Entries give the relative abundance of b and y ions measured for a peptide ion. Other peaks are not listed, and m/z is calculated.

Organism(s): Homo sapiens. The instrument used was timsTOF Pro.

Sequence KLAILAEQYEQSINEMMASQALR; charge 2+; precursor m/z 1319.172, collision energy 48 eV
313.223 Th, 30 (b3)
359.240 Th, 21 (y3)
539.392 Th, 61 (b5)
574.331 Th, 75 (y5)
645.368 Th, 18 (y6)
867.530 Th, 60 (b8)
1030.593 Th, 15 (b9)
1036.491 Th, 57 (y9)
1150.534 Th, 15 (y10)
1263.618 Th, 100 (y11)

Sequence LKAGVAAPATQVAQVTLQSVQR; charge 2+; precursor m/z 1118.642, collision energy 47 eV
242.186 Th, 38 (b2)
313.223 Th, 17 (b3)
469.313 Th, 20 (b5)
489.278 Th, 25 (y4)
540.350 Th, 26 (b6)
611.388 Th, 100 (b7)
617.337 Th, 5 (y5)
708.440 Th, 27 (b8)
730.421 Th, 23 (y6)
779.477 Th, 27 (b9)
831.468 Th, 29 (y7)
880.525 Th, 19 (b10)
930.537 Th, 24 (y8)
1008.584 Th, 38 (b11)
1058.595 Th, 28 (y9)
1107.652 Th, 12 (b12)
1129.632 Th, 20 (y10)
1405.816 Th, 16 (b15)
1625.897 Th, 21 (y15)

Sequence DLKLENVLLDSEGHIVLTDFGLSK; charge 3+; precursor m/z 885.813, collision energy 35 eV
357.213 Th, 39 (b3)
404.250 Th, 7 (y4)
470.297 Th, 30 (b4)
546.819 Th, 52 (y10 2+)
551.319 Th, 38 (y5)
599.340 Th, 19 (b5)
615.348 Th, 30 (y11 2+)
643.859 Th, 40 (y12 2+)
666.346 Th, 43 (y6)
713.383 Th, 8 (b6)
713.875 Th, 40 (b13 2+)
751.896 Th, 26 (y14 2+)
767.393 Th, 17 (y7)
782.404 Th, 48 (b14 2+)
809.410 Th, 38 (y15 2+)
812.451 Th, 28 (b7)
838.946 Th, 19 (b15 2+)
865.952 Th, 37 (y16 2+)
880.477 Th, 30 (y8)
888.481 Th, 28 (b16 2+)
922.494 Th, 49 (y17 2+)
925.535 Th, 35 (b8)
972.028 Th, 28 (y18 2+)
979.546 Th, 7 (y9)
995.546 Th, 26 (b18 2+)
1029.049 Th, 24 (y19 2+)
1053.060 Th, 8 (b19 2+)
1093.571 Th, 53 (y20 2+)
1126.594 Th, 28 (b20 2+)
1150.113 Th, 100 (y21 2+)
1155.105 Th, 33 (b21 2+)
1211.647 Th, 22 (b22 2+)
1214.160 Th, 17 (y22 2+)

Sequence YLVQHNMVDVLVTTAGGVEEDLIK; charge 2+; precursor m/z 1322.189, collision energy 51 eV
277.155 Th, 45 (b2)
373.281 Th, 79 (y3)
488.308 Th, 15 (y4)
641.341 Th, 35 (b5)
746.393 Th, 28 (y6)
755.383 Th, 61 (b6)
886.424 Th, 13 (b7)
985.492 Th, 27 (b8)
1030.542 Th, 57 (y10)
1100.519 Th, 16 (b9)
1131.589 Th, 35 (y11)
1199.588 Th, 100 (b10)

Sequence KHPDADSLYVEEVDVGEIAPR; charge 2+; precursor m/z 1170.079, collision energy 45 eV
266.161 Th, 19 (b2)
478.241 Th, 71 (b4)
642.357 Th, 100 (y6)
741.425 Th, 20 (y7)
751.337 Th, 71 (b7)

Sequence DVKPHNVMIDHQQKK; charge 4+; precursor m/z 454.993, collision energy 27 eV
215.103 Th, 47 (b2)
289.158 Th, 56 (b5 2+)
343.198 Th, 100 (b3)
346.180 Th, 75 (b6 2+)
392.209 Th, 67 (y6 2+)
395.714 Th, 66 (b7 2+)
403.266 Th, 68 (y3)
448.751 Th, 74 (y7 2+)
514.271 Th, 82 (y8 2+)
531.325 Th, 26 (y4)
577.309 Th, 29 (b5)
668.384 Th, 91 (y5)
689.356 Th, 60 (y11 2+)
691.352 Th, 62 (b6)
783.411 Th, 44 (y6)
896.495 Th, 59 (y7)
1027.535 Th, 93 (y8)

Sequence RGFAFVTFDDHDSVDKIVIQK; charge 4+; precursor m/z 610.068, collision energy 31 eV
244.166 Th, 2 (y4 2+)
275.171 Th, 6 (y2)
290.156 Th, 6 (b5 2+)
339.690 Th, 1 (b6 2+)
361.198 Th, 16 (b3)
364.755 Th, 6 (y6 2+)
388.255 Th, 17 (y3)
390.214 Th, 12 (b7 2+)
422.269 Th, 4 (y7 2+)
432.235 Th, 52 (b4)
471.803 Th, 5 (y8 2+)
487.324 Th, 32 (y4)
515.319 Th, 1 (y9 2+)
572.832 Th, 4 (y10 2+)
578.775 Th, 5 (b10 2+)
579.304 Th, 100 (b5)
600.408 Th, 14 (y5)
641.362 Th, 9 (y11 2+)
647.304 Th, 6 (b11 2+)
678.372 Th, 44 (b6)
698.875 Th, 10 (y12 2+)
704.818 Th, 8 (b12 2+)
728.503 Th, 7 (y6)
748.334 Th, 9 (b13 2+)
756.389 Th, 8 (y13 2+)
779.420 Th, 14 (b7)
797.868 Th, 3 (b14 2+)
829.923 Th, 13 (y14 2+)
843.530 Th, 9 (y7)
855.381 Th, 11 (b15 2+)
880.447 Th, 19 (y15 2+)
919.429 Th, 4 (b16 2+)
926.488 Th, 2 (b8)
929.981 Th, 3 (y16 2+)
942.598 Th, 4 (y8)
975.971 Th, 3 (b17 2+)
1003.515 Th, 1 (y17 2+)
1025.505 Th, 3 (b18 2+)
1029.630 Th, 4 (y9)
1041.515 Th, 2 (b9)
1082.047 Th, 3 (b19 2+)
1144.657 Th, 4 (y10)
1156.542 Th, 2 (b10)
1511.770 Th, 2 (y13)

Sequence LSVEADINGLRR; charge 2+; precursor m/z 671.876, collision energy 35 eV
201.123 Th, 28 (b2)
300.192 Th, 23 (b3)
331.220 Th, 34 (y2)
429.234 Th, 64 (b4)
444.304 Th, 11 (y3)
500.271 Th, 27 (b5)
501.326 Th, 31 (y4)
615.298 Th, 100 (b6)
615.369 Th, 62 (y5)
728.453 Th, 88 (y6)
842.425 Th, 23 (b8)
843.480 Th, 29 (y7)
899.447 Th, 5 (b9)
914.517 Th, 62 (y8)
1043.559 Th, 45 (y9)
1142.628 Th, 25 (y10)
1168.632 Th, 30 (b11)

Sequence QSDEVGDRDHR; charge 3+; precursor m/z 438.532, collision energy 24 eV
312.178 Th, 100 (y2)
378.181 Th, 14 (y6 2+)
427.205 Th, 6 (y3)
427.715 Th, 46 (y7 2+)
444.196 Th, 22 (b8 2+)
492.236 Th, 33 (y8 2+)
549.750 Th, 39 (y9 2+)
593.266 Th, 51 (y10 2+)

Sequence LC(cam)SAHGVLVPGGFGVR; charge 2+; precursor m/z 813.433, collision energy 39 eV
274.122 Th, 18 (b2)
331.209 Th, 14 (y3)
361.154 Th, 31 (b3)
432.191 Th, 12 (b4)
535.299 Th, 11 (y5)
569.250 Th, 37 (b5)
592.320 Th, 24 (y6)
626.271 Th, 14 (b6)
689.373 Th, 100 (y7)
725.340 Th, 21 (b7)
788.441 Th, 25 (y8)
838.424 Th, 8 (b8)
901.525 Th, 46 (y9)
937.492 Th, 27 (b9)
1000.594 Th, 5 (y10)
1034.545 Th, 16 (b10)
1057.615 Th, 21 (y11)
1194.674 Th, 12 (y12)

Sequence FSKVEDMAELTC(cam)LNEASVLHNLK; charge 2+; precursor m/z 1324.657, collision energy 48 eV
374.240 Th, 49 (y3)
462.271 Th, 100 (b4)
511.299 Th, 93 (y4)
591.314 Th, 53 (b5)
706.341 Th, 98 (b6)
723.451 Th, 24 (y6)
837.381 Th, 27 (b7)
881.520 Th, 24 (y8)
908.418 Th, 24 (b8)
1150.545 Th, 56 (b10)
1251.593 Th, 76 (b11)

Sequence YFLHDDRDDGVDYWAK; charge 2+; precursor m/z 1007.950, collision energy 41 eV
218.150 Th, 33 (y2)
561.282 Th, 35 (b4)
567.293 Th, 100 (y4)
676.309 Th, 40 (b5)
781.388 Th, 16 (y6)
791.336 Th, 16 (b6)
838.409 Th, 19 (y7)
1062.464 Th, 36 (b8)
1234.512 Th, 60 (b10)

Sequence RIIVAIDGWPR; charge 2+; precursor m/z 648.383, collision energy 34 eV
515.273 Th, 100 (y4)
630.299 Th, 11 (y5)
743.383 Th, 32 (y6)
781.493 Th, 58 (b7)
838.515 Th, 22 (b8)
913.489 Th, 13 (y8)
1024.594 Th, 12 (b9)
1026.573 Th, 42 (y9)
1139.657 Th, 11 (y10)

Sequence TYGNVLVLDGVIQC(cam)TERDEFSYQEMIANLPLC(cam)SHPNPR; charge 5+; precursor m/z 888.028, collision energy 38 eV
265.118 Th, 21 (b2)
272.172 Th, 8 (y2)
322.140 Th, 9 (b3)
434.198 Th, 36 (y7 2+)
483.267 Th, 69 (y4)
535.251 Th, 39 (b5)
539.267 Th, 100 (y9 2+)
595.809 Th, 20 (y10 2+)
620.326 Th, 41 (y5)
648.335 Th, 35 (b6)
652.830 Th, 9 (y11 2+)
688.349 Th, 32 (y12 2+)
707.358 Th, 43 (y6)
744.891 Th, 9 (y13 2+)
747.404 Th, 8 (b7)
810.411 Th, 26 (y14 2+)
874.932 Th, 19 (y15 2+)
959.988 Th, 23 (b17 2+)
1077.526 Th, 7 (y9)
1131.604 Th, 53 (b11)
1155.557 Th, 24 (b20 2+)